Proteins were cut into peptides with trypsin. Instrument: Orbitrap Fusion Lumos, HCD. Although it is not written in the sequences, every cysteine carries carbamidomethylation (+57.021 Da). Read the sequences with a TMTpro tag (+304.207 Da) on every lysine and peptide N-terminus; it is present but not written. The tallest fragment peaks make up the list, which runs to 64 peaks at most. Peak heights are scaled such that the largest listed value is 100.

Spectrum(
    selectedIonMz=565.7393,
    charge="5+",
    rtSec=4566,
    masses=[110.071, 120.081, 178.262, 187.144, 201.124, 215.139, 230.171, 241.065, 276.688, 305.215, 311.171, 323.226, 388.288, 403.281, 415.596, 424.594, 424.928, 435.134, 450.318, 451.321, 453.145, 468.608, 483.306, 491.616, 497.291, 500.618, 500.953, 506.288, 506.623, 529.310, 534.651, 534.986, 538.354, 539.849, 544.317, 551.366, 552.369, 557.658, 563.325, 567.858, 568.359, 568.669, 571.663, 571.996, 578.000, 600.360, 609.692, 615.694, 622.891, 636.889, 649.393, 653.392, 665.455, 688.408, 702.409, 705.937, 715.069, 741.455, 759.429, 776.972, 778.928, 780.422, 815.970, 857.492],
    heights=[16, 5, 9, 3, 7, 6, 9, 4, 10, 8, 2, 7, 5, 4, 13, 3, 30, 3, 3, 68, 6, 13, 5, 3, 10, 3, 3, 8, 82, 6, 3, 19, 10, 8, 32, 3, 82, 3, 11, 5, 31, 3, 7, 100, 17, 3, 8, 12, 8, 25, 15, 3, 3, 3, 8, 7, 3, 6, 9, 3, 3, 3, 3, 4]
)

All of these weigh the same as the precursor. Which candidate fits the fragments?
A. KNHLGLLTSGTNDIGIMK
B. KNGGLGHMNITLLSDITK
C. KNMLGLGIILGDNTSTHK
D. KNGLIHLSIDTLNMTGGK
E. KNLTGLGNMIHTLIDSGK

Candidate B: KNGGLGHMNITLLSDITK. b and y ions matched in the spectrum: 3 for A, 18 for B, 1 for C, 2 for D and 1 for E.

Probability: 0.99
Peak labels:
| m/z | ion |
|---|---|
| 552.369 | y2+ |
| 506.623 | b9+++ |
| 451.321 | y1+ |
| 544.317 | b10+++ |
| 568.359 | b6++ |
| 424.928 | b7+++ |
| 636.889 | b7++ |
| 578.000 | b11+++ |
| 110.071 | imm H |
| 468.608 | b8+++ |
| 615.694 | b12+++ |
| 276.688 | y2++ |
| 759.429 | b9++ |
| 539.849 | b5++ |
| 702.409 | b8++ |
| 305.215 | whole tag |
| 201.124 | int(LS) |
| 215.139 | int(IT) |
| 483.306 | b4++ |
| 857.492 | b11-H2O++ |
| 665.455 | y3+ |
| 187.144 | int(IT-CO) |
| 815.970 | b10++ |
| 653.392 | b13+++ |